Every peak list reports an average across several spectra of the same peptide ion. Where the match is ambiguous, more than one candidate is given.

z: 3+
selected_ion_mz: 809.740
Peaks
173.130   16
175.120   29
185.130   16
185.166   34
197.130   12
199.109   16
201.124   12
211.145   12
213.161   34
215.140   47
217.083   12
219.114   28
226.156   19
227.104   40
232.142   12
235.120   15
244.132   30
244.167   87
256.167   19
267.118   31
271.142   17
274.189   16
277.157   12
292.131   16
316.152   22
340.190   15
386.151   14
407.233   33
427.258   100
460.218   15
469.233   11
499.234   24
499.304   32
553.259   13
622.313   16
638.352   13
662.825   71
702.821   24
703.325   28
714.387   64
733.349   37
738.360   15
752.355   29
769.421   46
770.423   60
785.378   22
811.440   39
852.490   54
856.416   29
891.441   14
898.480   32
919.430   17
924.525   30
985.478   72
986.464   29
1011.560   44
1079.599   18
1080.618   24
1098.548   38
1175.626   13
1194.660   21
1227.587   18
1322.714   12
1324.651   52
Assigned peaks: y2 (244.167); y3 (407.233); y6 (811.440); y7 (924.525); y9 (1080.618); y10 (1194.660); y11 (1322.714); b3 (386.151); b4 (499.234); b6 (733.349); b7 (919.430); b7 2+ (460.218); b8 2+ (553.259); b11 2+ (702.821); b12 2+ (752.355); y2-H2O (226.156); a7 (891.441); NGV internal (271.142); b11 2+ iso1 (703.325)
Match: M(+15.99)THLPHWWQNGVIYQIYPK
Chance of being right: 99%
Competing matches: none in contention
PTMs: oxidation on M1
Chemical formula: C116H163N29O27S
Monoisotopic mass: 2426.1994 Da
Bonds covered: 12 of 18
Species: Escherichia coli
Order taken from the database: M1-H3, P5-H6, Y14-I16, P18-K19

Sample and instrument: Material from Escherichia coli was analysed. Fragmentation | HCD.